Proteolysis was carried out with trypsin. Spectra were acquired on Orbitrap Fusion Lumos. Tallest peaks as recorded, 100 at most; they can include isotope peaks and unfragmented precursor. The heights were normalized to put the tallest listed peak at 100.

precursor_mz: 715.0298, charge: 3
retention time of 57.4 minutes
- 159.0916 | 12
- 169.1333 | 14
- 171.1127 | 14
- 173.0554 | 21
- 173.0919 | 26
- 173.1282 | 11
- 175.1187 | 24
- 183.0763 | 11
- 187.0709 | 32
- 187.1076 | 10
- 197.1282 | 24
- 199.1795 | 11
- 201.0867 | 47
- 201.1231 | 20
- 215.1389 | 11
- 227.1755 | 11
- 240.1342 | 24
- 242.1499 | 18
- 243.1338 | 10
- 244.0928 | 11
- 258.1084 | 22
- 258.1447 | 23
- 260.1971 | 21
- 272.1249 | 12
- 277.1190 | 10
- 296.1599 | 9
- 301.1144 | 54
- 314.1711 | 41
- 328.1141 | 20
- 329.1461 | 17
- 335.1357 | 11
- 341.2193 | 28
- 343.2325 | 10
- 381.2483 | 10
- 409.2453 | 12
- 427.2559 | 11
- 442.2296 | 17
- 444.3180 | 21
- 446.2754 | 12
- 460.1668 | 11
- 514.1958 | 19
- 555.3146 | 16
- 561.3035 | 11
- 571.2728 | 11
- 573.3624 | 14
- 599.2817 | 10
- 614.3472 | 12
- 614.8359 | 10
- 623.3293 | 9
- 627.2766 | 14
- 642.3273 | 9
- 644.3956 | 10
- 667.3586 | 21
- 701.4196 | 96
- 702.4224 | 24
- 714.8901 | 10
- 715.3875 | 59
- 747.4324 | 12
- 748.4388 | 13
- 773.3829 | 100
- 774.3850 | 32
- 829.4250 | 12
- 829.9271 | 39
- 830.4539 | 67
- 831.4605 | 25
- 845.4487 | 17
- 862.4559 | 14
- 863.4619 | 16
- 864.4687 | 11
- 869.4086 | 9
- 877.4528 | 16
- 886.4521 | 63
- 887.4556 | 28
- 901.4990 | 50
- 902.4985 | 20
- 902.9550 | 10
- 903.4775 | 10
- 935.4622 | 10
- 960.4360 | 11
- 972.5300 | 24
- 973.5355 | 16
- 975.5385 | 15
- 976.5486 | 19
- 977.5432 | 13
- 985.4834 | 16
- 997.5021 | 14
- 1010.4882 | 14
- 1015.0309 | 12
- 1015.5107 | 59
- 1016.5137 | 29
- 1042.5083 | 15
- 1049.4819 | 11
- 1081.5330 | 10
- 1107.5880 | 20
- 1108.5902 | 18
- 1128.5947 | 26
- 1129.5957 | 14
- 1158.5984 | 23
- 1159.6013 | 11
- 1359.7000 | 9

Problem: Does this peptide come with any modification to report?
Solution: No, none to report.

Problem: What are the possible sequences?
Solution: EAIIQSEDVGEAAEGAEALIK
Confidence in the match: very high, 99%

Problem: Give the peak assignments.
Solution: 260.1971 = y2, 444.3180 = y4, 573.3624 = y5, 644.3956 = y6, 701.4196 = y7, 830.4539 = y8, 901.4990 = y9, 972.5300 = y10, 1158.5984 = y12, 201.0867 = b2, 314.1711 = b3, 427.2559 = b4, 555.3146 = b5, 985.4834 = b9, 1042.5083 = b10, 183.0763 = b2-H2O, 296.1599 = b3-H2O, 409.2453 = b4-H2O, 173.0919 = a2, 258.1084 = internal GEA, 272.1249 = internal DVG, 329.1461 = internal GEAA, 460.1668 = internal QSED, 702.4224 = y7 isotope, 831.4605 = y8 isotope, 902.4985 = y9 isotope, 973.5355 = y10 isotope, 1159.6013 = y12 isotope